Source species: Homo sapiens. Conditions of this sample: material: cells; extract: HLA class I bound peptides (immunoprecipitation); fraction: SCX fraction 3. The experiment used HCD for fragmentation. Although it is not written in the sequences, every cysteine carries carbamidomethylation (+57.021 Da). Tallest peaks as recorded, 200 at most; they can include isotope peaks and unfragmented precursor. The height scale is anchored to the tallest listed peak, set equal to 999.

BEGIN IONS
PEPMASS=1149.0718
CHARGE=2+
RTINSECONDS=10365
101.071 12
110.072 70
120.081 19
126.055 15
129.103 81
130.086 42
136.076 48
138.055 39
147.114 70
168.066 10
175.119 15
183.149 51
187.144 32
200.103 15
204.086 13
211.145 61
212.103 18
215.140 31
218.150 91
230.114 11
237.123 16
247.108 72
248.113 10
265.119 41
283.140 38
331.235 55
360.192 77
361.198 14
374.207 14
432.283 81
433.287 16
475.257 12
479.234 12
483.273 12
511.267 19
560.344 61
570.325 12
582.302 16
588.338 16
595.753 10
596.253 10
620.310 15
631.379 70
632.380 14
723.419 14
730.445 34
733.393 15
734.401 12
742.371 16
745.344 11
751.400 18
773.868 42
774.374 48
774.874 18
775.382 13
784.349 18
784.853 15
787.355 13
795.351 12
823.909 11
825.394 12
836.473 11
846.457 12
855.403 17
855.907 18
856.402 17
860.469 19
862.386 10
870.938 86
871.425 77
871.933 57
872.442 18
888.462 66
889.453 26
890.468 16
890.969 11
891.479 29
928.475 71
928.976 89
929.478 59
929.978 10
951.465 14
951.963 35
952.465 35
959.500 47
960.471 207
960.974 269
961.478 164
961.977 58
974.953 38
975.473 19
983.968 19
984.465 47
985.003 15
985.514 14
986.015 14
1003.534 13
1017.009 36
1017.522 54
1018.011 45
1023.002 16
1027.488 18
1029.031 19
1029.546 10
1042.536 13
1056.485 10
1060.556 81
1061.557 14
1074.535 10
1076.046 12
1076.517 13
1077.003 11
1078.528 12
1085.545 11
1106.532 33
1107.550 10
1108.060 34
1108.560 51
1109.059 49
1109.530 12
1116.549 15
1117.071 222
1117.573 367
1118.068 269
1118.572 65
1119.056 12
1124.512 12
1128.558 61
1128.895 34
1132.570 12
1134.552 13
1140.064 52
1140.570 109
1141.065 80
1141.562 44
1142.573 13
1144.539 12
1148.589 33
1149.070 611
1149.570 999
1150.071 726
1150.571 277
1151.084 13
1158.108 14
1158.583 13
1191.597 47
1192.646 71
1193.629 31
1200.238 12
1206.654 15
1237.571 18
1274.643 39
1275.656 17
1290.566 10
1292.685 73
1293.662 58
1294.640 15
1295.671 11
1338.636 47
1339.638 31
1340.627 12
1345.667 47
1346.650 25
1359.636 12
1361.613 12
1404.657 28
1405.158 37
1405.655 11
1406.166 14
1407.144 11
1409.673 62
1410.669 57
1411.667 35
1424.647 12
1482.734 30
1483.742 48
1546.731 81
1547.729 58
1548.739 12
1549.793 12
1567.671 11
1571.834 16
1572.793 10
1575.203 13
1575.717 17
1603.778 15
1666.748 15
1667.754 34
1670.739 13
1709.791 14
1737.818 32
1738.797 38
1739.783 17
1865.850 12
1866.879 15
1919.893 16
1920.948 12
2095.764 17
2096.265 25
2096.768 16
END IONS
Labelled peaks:
  147.114 y1 +K
  218.150 y2 +A
  331.235 y3 +L
  432.283 y4 +T
  560.344 y5 +Q
  631.379 y6 +A
  730.445 y7 +V
  1003.534 y10 +GSE
  1060.556 y11 +G
  1191.597 y12 +M
  1338.636 y13 +M[Oxidation]
  1409.673 y14 +A
  1546.731 y15 +H
  773.868 y15^2
  1709.791 y16 +Y
  855.403 y16^2
  960.471 y18^2 +PL
  1017.009 y19^2 +L
  265.119 b2 +YT
  475.257 b4 +LP
  588.338 b5 +L
  751.400 b6 +Y
  888.462 b7 +H
  959.500 b8 +A
  1106.532 b9 +M[Oxidation]
  1237.571 b10 +M
  1567.671 b14
  784.349 b14^2
  1666.748 b15 +V
  1737.818 b16 +A
  1865.850 b17 +Q
  983.968 b18^2 +T
  129.103 y1-H2O
  130.086 y1-NH3
  1042.536 y11-H2O
  1274.643 y13-CH4SO
  1482.734 y15-CH4SO
  928.475 y18-CH4SO^2
  951.465 y18-H2O^2
  951.963 y18-NH3^2
  247.108 b2-H2O
  360.192 b3-H2O
  570.325 b5-H2O
  733.393 b6-H2O
  974.953 b18-H2O^2
  237.123 a2
  860.469 a7
  1117.071 precursor-CH4SO^2
  1140.064 precursor-H2O^2
  1140.570 precursor-NH3^2
  1149.070 precursor^2
  183.149 LP-CO internal
  187.144 TL-CO internal
  200.103 AQ internal
  211.145 LP internal
  212.103 QT-H2O internal
  215.140 TL internal
  230.114 QT internal
  374.207 PLY internal
  511.267 PLYH internal
  582.302 PLYHA internal
  101.071 imm Q
  110.072 imm H
  136.076 imm Y
  248.113 b2-H2O+i
  361.198 b3-H2O+i
  433.287 y4+i
  632.380 y6+i
  734.401 b6-H2O+i
  774.374 y15^2+i
  774.874 y15^2+2i
  775.382 y15^2+3i
  784.853 b14^2+i
  855.907 y16^2+i
  856.402 y16^2+2i
  928.976 y18-CH4SO^2+i
  929.478 y18-CH4SO^2+2i
  929.978 y18-CH4SO^2+3i
  952.465 y18-NH3^2+i
  960.974 y18^2+i
  961.478 y18^2+2i
  961.977 y18^2+3i
  1061.557 y11+i
  1117.573 precursor-CH4SO^2+i
  1118.068 precursor-CH4SO^2+2i
  1118.572 precursor-CH4SO^2+3i
  1141.065 precursor-NH3^2+i
  1141.562 precursor-NH3^2+2i
  1149.570 precursor^2+i
  1150.071 precursor^2+2i
  1150.571 precursor^2+3i
  1275.656 y13-CH4SO+i
  1339.638 y13+i
  1410.669 y14+i
  1411.667 y14+2i
  1483.742 y15-CH4SO+i
  1547.729 y15+i
  1548.739 y15+2i
First choice: YTLPLYHAM[Oxidation]MGGSEVAQTLAK, very strong
Calculated monoisotopic mass: 2296.1232 Da | Bonds covered: 17 of 20 | From protein: Aminopeptidase B (RNPEP, Q9H4A4) | Residues: 603-623 | Organism: Homo sapiens | Measured neutral mass: 2296.129 Da | Residues whose order the peaks leave open: Y1-T2, G12-E14